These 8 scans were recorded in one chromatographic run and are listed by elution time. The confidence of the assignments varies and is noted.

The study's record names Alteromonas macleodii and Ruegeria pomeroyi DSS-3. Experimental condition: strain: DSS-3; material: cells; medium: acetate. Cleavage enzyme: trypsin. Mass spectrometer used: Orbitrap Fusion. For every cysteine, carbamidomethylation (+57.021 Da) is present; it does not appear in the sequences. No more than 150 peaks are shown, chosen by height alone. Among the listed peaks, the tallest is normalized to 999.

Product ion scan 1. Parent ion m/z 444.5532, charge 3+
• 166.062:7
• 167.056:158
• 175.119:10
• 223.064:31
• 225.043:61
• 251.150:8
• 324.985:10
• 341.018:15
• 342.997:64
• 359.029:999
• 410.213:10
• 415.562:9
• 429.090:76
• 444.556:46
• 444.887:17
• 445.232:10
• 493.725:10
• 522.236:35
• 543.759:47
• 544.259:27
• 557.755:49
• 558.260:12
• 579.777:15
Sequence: RDREWNEGAAK
Est. probability: 0.80
Peaks accounted for:
- precursor(3+), 444.56
- precursor(3+)+i, 444.89
- b7(2+), 493.73
- b8(2+), 522.24
- b9(2+), 557.76
- b9(2+)+i, 558.26

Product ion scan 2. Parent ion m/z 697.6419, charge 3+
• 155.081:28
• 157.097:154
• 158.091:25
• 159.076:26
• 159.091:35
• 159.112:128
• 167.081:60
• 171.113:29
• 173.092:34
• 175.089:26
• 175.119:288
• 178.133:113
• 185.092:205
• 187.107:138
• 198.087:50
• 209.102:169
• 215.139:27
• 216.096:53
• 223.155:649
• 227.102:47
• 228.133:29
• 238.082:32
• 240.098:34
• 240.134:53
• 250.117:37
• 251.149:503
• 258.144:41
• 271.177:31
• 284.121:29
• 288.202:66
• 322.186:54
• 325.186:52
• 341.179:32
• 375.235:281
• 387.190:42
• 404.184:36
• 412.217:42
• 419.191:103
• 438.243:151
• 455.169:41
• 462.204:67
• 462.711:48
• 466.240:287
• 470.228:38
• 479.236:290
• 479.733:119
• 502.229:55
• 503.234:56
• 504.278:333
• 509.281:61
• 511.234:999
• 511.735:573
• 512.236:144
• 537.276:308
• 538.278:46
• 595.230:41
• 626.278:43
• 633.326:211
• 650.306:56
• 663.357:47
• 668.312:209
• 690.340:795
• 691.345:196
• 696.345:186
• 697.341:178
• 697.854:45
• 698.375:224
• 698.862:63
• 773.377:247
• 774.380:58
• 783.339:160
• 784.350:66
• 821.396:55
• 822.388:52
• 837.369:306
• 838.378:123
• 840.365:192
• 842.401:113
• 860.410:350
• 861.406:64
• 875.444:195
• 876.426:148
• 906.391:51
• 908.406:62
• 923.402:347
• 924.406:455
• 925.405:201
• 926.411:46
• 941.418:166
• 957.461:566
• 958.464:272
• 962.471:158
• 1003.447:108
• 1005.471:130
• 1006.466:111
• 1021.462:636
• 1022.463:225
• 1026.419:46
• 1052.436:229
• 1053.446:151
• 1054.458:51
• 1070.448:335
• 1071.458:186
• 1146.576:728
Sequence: unassigned

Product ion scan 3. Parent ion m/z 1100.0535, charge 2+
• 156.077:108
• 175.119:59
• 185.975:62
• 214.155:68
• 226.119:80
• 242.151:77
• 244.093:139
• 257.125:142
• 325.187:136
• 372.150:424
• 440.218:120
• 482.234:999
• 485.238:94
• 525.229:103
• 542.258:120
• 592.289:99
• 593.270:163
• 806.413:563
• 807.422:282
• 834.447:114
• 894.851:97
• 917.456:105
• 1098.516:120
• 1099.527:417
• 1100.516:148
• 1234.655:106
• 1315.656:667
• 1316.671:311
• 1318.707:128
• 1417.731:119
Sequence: no peptide assigned

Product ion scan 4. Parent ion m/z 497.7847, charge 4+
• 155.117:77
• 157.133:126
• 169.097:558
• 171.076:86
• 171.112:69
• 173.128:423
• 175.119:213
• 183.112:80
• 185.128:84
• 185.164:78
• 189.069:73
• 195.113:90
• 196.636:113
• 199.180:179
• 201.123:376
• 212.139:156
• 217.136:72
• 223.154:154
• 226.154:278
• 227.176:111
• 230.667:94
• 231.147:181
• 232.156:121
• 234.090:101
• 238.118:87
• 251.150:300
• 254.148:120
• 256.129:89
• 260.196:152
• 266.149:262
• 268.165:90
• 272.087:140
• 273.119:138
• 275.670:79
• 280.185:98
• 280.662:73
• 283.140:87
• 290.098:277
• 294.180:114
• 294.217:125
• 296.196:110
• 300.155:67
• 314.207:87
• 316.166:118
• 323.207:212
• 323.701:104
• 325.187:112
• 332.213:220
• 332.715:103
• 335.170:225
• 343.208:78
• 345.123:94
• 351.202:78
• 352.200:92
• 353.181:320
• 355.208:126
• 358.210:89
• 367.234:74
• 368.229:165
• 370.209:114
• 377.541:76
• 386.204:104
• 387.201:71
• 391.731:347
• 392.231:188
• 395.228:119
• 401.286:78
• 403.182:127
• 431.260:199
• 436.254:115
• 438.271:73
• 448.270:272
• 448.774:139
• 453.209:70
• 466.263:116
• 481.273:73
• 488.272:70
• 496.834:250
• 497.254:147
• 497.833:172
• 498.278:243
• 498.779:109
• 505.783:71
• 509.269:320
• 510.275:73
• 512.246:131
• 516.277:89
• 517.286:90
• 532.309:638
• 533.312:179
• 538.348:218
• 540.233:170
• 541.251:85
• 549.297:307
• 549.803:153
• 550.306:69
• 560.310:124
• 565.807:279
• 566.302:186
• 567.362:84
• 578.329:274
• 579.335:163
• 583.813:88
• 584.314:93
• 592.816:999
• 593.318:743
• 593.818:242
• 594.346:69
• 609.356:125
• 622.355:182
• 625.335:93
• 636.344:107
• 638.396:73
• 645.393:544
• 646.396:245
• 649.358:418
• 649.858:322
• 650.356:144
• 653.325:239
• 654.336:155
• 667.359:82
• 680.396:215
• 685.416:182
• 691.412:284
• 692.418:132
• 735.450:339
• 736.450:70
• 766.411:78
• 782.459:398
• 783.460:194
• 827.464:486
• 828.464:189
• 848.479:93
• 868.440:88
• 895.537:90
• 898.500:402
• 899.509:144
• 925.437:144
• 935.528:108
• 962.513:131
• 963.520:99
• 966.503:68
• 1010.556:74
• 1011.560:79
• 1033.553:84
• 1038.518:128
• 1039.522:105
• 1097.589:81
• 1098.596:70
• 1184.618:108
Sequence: PKPPASILSSDLHITGNIK
Est. probability: 0.90
Mods: none
Bonds covered: 13 of 18
Residues the ladder does not order: P1-K2, P4-S6, G16-N17, I18-K19
Peaks accounted for:
- b2, 226.15
- PAS-H2O internal, 238.12
- PAS internal, 256.13
- y2, 260.20
- PPA internal, 266.15
- SSD-H2O internal, 272.09
- TGN internal, 273.12
- b6-H2O(2+), 280.66
- SSD internal, 290.10
- SIL-H2O internal, 296.20
- SIL internal, 314.21
- b3, 323.21
- HIT internal, 352.20
- PPAS internal, 353.18
- ITGN internal, 386.20
- y7(2+), 391.73
- y7(2+)+i, 392.23
- LSSD internal, 403.18
- y4, 431.26
- y8(2+), 448.27
- y8(2+)+i, 448.77
- SDLH internal, 453.21
- PPASI internal, 466.26
- b10-NH3(2+), 481.27
- y9(2+), 505.78
- y5, 532.31
- y5+i, 533.31
- y10(2+), 549.30
- y10(2+)+i, 549.80
- y10(2+)+2i, 550.31
- b6-H2O, 560.31
- b6, 578.33
- b6+i, 579.34
- y11-H2O(2+), 583.81
- y11-H2O(2+)+i, 584.31
- y11(2+), 592.82
- y11(2+)+i, 593.32
- y11(2+)+2i, 593.82
- y6, 645.39
- y6+i, 646.40
- y12(2+), 649.36
- y12(2+)+i, 649.86
- y12(2+)+2i, 650.36
- b7, 691.41
- b7+i, 692.42
- y7, 782.46
- y7+i, 783.46
- y8, 895.54
- y9, 1010.56
- y9+i, 1011.56
- y10, 1097.59
- y10+i, 1098.60
- y11, 1184.62

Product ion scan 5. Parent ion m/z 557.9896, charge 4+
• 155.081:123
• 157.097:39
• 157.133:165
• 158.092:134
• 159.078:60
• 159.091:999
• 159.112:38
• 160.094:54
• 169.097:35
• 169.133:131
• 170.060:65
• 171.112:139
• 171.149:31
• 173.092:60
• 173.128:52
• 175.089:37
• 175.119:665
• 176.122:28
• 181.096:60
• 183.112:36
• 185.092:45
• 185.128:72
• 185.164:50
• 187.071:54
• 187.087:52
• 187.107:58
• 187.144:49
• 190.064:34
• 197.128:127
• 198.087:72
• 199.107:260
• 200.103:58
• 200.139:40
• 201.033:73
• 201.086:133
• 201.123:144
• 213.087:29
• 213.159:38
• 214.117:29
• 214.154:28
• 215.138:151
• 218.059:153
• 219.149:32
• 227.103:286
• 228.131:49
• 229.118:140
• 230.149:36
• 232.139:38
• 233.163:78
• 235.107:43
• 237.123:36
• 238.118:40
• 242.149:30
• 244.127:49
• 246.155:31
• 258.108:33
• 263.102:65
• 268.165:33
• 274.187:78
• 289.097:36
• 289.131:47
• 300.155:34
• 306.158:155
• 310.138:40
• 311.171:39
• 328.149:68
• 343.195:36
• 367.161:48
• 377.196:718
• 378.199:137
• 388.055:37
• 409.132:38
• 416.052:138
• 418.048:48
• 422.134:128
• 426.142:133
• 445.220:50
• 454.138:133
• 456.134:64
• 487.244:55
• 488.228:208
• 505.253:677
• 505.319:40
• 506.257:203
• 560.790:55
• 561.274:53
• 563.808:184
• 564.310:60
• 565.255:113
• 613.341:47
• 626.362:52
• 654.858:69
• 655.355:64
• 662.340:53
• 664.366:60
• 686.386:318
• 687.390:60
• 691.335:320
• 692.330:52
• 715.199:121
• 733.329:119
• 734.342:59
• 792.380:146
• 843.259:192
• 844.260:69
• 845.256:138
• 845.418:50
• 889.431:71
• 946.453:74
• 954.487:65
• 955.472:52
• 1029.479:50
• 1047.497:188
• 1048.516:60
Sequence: none found

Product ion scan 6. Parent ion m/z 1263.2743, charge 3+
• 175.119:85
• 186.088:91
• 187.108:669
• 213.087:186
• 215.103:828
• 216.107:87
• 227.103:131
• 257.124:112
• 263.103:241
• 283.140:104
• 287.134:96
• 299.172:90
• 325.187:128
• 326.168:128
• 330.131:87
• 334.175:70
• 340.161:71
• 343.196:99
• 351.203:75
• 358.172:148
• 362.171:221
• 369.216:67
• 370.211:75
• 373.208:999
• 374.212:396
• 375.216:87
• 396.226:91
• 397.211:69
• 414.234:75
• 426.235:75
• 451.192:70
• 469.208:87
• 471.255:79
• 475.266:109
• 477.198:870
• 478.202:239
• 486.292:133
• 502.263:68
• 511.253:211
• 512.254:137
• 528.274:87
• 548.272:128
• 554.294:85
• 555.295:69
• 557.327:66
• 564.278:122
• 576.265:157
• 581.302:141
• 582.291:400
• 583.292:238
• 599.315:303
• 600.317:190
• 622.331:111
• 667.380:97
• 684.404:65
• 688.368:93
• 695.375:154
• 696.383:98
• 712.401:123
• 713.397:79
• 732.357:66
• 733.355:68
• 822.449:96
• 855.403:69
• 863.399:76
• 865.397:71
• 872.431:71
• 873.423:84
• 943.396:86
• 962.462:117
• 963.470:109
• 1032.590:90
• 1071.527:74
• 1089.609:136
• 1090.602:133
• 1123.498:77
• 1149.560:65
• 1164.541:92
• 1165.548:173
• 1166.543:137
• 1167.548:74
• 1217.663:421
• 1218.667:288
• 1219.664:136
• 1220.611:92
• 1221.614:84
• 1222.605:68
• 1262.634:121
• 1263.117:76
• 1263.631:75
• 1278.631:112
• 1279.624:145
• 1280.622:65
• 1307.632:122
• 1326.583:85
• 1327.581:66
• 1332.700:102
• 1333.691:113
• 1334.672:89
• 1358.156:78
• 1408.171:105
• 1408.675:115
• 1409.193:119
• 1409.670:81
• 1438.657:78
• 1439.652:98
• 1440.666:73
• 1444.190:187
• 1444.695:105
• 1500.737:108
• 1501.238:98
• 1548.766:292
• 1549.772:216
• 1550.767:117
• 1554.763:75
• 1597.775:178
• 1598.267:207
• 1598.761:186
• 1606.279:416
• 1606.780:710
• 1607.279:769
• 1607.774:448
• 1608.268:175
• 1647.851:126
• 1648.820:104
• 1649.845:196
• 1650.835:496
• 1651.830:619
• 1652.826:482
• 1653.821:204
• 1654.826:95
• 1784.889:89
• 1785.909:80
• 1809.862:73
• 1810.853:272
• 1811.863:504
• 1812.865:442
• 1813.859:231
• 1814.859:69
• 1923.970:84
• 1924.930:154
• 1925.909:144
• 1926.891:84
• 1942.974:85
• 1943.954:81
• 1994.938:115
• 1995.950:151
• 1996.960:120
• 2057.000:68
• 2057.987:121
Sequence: unassigned

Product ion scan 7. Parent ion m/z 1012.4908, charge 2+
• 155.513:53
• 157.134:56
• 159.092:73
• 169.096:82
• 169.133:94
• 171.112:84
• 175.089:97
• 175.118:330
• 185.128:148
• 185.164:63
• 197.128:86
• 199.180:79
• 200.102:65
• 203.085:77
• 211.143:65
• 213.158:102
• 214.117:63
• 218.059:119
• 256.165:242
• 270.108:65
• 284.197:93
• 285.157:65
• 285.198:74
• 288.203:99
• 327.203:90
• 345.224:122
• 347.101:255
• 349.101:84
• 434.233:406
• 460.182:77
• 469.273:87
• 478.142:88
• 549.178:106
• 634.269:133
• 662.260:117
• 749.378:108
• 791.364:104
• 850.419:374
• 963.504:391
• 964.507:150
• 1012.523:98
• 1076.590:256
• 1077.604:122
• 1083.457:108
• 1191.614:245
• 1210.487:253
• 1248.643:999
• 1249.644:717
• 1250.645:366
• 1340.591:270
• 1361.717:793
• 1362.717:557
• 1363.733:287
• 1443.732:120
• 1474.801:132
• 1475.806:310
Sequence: unidentified

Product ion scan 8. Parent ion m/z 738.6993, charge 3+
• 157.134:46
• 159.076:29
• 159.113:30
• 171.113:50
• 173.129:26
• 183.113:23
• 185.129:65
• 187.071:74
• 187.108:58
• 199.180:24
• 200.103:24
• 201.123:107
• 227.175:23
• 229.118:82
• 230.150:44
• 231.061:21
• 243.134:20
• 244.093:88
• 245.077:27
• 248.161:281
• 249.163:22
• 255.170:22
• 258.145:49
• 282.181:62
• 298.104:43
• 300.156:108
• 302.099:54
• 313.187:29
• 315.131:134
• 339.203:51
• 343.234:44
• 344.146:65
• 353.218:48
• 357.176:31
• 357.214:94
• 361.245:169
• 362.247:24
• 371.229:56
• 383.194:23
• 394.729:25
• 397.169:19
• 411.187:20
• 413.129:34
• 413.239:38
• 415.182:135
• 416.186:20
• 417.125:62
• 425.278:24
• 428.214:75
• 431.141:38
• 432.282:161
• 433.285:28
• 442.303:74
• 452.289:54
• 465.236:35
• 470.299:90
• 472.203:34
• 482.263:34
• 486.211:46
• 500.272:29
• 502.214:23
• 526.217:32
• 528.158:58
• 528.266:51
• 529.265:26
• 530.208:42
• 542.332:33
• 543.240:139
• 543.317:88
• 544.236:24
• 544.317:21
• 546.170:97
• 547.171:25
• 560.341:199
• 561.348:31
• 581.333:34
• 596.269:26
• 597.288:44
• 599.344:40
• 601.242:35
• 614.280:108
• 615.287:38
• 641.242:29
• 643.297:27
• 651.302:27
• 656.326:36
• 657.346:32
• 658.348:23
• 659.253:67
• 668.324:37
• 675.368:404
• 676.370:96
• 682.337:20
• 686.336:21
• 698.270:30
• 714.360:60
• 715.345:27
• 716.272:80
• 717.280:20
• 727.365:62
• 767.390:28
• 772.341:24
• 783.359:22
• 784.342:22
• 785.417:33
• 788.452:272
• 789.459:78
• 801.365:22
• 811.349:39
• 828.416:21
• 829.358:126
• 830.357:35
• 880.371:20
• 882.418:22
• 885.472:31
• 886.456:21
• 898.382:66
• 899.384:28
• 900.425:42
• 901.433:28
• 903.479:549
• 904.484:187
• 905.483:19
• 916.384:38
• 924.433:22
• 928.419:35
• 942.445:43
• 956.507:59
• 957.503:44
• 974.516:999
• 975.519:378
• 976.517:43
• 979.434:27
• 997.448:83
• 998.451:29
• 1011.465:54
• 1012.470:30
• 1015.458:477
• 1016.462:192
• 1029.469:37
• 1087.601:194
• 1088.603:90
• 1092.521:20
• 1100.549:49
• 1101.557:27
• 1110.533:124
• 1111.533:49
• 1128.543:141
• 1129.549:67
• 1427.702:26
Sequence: DLQDDLESLDAVLEAGIAGNR
Est. probability: 0.30
Peaks accounted for:
- a2, 201.12
- b2, 229.12
- b3, 357.18
- b4, 472.20
- a7, 801.37
- b7-H2O, 811.35
- b7, 829.36
- b7+i, 830.36
- b8-H2O, 898.38
- b8-H2O+i, 899.38
- b8, 916.38
- b9-H2O, 1011.47
- b9-H2O+i, 1012.47
- b9, 1029.47
- b13, 1427.70
Likely interfering peptide: VSIGIEDADDLIADLDQALTK [z=3] - b2 187.11, y2 248.16, b4 357.21, y3 361.25, y4 432.28, b5 470.30, y5 560.34, y6 675.37, y7 788.45, b9 900.43, y8 903.48, y9 974.52, b10 1015.46, y10 1087.60, b11 1128.54